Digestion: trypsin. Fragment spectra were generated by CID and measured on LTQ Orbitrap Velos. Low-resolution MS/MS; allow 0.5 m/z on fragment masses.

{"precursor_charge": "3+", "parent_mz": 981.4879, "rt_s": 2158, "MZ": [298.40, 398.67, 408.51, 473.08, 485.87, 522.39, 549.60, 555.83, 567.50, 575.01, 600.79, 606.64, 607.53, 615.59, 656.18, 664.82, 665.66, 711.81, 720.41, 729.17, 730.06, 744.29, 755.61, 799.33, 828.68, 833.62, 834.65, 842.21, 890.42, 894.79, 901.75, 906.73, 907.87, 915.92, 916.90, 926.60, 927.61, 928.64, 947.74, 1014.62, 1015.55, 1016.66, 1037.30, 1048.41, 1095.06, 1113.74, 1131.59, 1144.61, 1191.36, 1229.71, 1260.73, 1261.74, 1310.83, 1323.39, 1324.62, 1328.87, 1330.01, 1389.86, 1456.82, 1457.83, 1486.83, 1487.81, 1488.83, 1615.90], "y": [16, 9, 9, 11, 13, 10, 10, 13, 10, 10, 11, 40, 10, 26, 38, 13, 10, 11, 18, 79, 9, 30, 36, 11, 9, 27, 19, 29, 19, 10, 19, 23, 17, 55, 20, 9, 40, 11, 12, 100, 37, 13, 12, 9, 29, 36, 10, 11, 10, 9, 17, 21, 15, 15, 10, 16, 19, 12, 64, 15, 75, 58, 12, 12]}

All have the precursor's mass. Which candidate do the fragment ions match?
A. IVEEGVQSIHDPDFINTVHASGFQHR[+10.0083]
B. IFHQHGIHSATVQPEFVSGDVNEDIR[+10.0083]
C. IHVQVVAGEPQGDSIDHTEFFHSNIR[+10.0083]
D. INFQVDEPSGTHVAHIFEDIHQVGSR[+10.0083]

The answer is B, IFHQHGIHSATVQPEFVSGDVNEDIR[+10.0083]. Ion matches (b and y): 7 for A, 25 for B, 3 for C and 5 for D.

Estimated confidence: near certain
Ions assigned: 298.40 = y_2, 485.87 = b_8(2+), 615.59 = b_11(2+), 656.18 = y_5 or b_12-H2O(2+), 720.41 = b_6, 729.17 = b_13(2+), 744.29 = y_13(2+), 755.61 = y_6, 833.62 = b_7, 842.21 = b_15(2+), 906.73 = b_16-H2O(2+), 915.92 = b_16(2+), 927.61 = y_8, 928.64 = y_8 M+1, 1014.62 = y_9, 1015.55 = y_9 M+1, 1037.30 = b_19(2+), 1113.74 = y_10, 1229.71 = b_11, 1260.73 = y_11, 1310.83 = b_12-H2O, 1323.39 = b_24(2+), 1328.87 = b_12, 1389.86 = y_12, 1456.82 = b_13, 1457.83 = b_13 M+1, 1486.83 = y_13, 1487.81 = y_13 M+1